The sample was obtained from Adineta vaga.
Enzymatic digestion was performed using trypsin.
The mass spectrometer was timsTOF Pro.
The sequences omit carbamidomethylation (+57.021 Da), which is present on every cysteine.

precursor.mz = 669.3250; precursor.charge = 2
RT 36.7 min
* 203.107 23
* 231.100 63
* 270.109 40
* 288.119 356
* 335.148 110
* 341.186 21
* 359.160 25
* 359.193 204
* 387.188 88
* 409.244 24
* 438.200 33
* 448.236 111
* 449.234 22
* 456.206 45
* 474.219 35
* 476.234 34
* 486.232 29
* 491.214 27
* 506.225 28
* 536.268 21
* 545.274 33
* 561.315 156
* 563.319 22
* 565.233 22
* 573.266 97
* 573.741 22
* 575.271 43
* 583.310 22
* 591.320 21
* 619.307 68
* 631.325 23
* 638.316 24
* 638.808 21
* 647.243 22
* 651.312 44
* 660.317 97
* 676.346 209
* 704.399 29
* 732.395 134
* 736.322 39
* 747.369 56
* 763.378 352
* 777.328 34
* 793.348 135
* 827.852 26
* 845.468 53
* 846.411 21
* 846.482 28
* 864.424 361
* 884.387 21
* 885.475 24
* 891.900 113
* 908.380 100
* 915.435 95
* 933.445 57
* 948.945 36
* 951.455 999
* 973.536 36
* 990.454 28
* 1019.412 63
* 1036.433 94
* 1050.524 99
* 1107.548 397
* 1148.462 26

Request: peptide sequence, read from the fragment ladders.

The precursor's neutral mass is 1336.635 Da, given m/z 669.3250 and charge 2+.

y series read C-terminus first; origin at water plus a proton (19.018):
y2 335.148: +316.130 = maybe C(+57.02) + R; order not shown
y3 448.236: +113.088 = L/I
y4 561.315: +113.079 = L/I
y5 676.346: +115.031 = D
y6 763.378: +87.032 = S
y7 864.424: +101.046 = T
y8 951.455: +87.031 = S
y9 1050.524: +99.069 = V
y10 1107.548: +57.024 = G
Gap between the last y ion and the whole peptide (MH+): 230.09 = maybe E + T, or M + V; order not shown

b series from the N-terminal end, starting value H+ (1.007):
b2 231.100: +230.093 = maybe E + T, or M + V; order not shown
b3 288.119: +57.019 = G
b4 387.188: +99.069 = V
b5 474.219: +87.031 = S
b6 575.271: +101.052 = T
b8 777.328: +202.057 = maybe D + S; order not shown

Result: (230.093 Da)GVSTSDLL(316.130 Da), incomplete where a mass is shown. Mass does not tell L from I, so L stands for either.

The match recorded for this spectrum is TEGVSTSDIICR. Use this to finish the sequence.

230.093 Da is TE, whose residues add up to 230.090.
316.130 Da is C[Carbamidomethyl]R, whose residues add up to 316.132.
Total: 1336.629 Da calculated, 1336.635 Da from the precursor.

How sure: 99%
Fragment matches:
231.100	b2
270.109	b3-18
288.119	b3
335.148	y2
359.193	a4
387.188	b4
448.236	y3
456.206	b5-18
474.219	b5
476.234	y8^2
545.274	y10-18^2
561.315	y4
575.271	b6
660.317	precursor-18^2
676.346	y5
763.378	y6
777.328	b8
846.411	y7-18
864.424	y7
933.445	y8-18
951.455	y8
1050.524	y9
1107.548	y10